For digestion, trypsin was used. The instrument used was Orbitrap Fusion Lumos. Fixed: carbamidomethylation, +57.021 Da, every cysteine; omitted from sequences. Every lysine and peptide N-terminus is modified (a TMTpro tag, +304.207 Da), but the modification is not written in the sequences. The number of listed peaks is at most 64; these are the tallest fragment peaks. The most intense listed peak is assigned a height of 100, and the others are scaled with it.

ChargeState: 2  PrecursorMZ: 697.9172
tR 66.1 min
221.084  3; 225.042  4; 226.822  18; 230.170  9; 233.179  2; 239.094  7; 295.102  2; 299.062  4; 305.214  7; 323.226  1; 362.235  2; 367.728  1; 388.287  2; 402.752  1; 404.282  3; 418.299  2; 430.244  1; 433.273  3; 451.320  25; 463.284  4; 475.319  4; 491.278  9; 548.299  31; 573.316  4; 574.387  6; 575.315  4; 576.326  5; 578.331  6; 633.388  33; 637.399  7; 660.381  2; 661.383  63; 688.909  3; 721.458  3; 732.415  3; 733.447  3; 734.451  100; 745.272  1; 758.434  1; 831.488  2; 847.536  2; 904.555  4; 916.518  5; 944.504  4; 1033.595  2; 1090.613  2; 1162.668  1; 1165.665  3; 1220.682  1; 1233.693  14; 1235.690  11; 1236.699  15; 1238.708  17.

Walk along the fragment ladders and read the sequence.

In neutral form, the 2+ precursor at m/z 697.9172 has a mass of 1393.820 Da.

Take water plus a proton (19.018) as the start and read the y series from the C-terminus:
y1 451.320: +432.302 = K(+304.21)
y2 637.399: +186.079 = W
y3 734.451: +97.052 = P
y4 847.536: +113.085 = L/I
y5 904.555: +57.019 = G
y6 1033.595: +129.040 = E
Beyond the last y ion, up to the whole peptide (MH+): 361.23 = G with the terminal +304.21

Reading from the N-terminal end, the b series starts at a proton (1.007):
b1 362.235: +361.228 = G with the terminal +304.21
b2 491.278: +129.043 = E
b3 548.299: +57.021 = G
b4 661.383: +113.084 = L/I
b5 758.434: +97.051 = P
Step from the final b ion to the whole peptide (MH+ - H2O): 618.38 = perhaps K(+304.21) + W (order unknown)

The matching sequence is GEGIPWK, which has a calculated mass of 1393.821 Da. Note that the steps do not separate L from I.

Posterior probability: 99%
Fragment ions: 305.214: cleaved tag; 362.235: b1+; 451.320: y1+; 463.284: a2+; 491.278: b2+; 548.299: b3+; 633.388: a4+; 637.399: y2+; 661.383: b4+; 688.909: precursor-H2O++; 734.451: y3+; 758.434: b5+; 847.536: y4+; 904.555: y5+; 1033.595: y6+